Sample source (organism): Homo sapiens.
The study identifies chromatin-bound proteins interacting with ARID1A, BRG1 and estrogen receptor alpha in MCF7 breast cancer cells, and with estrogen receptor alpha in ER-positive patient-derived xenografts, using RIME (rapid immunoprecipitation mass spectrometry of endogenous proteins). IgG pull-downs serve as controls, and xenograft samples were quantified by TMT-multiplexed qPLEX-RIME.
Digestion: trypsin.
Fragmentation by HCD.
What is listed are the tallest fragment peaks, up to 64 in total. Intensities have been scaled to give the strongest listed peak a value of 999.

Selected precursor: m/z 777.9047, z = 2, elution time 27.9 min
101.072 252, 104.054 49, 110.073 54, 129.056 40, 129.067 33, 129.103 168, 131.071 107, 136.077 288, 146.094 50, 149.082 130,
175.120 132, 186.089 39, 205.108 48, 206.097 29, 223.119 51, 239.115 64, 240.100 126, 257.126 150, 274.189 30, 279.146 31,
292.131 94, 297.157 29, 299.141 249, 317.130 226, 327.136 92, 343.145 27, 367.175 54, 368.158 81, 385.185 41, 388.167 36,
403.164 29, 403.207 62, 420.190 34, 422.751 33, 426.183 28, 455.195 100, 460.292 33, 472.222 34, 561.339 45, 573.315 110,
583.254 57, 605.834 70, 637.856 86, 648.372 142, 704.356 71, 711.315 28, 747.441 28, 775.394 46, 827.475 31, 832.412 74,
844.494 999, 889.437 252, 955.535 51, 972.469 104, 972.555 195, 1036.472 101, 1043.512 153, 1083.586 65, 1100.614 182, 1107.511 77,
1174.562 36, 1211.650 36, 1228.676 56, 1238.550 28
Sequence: YYQQQPVSTSVVR, 99%
Mods: none; Monoisotopic mass: 1553.7838 Da; Share of listed intensity explained: 56%; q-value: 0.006; Protein match: AT-rich interactive domain-containing protein 2 (ARID2, Q68CP9); Location: 611-623; Neutral mass: 1553.795 Da; Cleavage: one end was not made by the enzyme; Order taken from the database: S10-V11
Peaks accounted for: {"101.072": "immonium Q", "136.077": "immonium Y", "175.120": "y1", "257.126": "internal QQ", "274.189": "y2", "292.131": "internal YQ", "299.141": "a2", "327.136": "b2", "385.185": "internal QQQ", "420.190": "internal YQQ", "422.751": "y8²⁺", "455.195": "b3", "460.292": "y4", "561.339": "y5", "583.254": "b4", "605.834": "y11-H2O²⁺", "648.372": "y6", "711.315": "b5", "747.441": "y7", "827.475": "y8-NH3", "844.494": "y8", "955.535": "y9-NH3", "972.555": "y9", "1083.586": "y10-NH3", "1100.614": "y10", "1211.650": "y11-NH3", "1228.676": "y11"}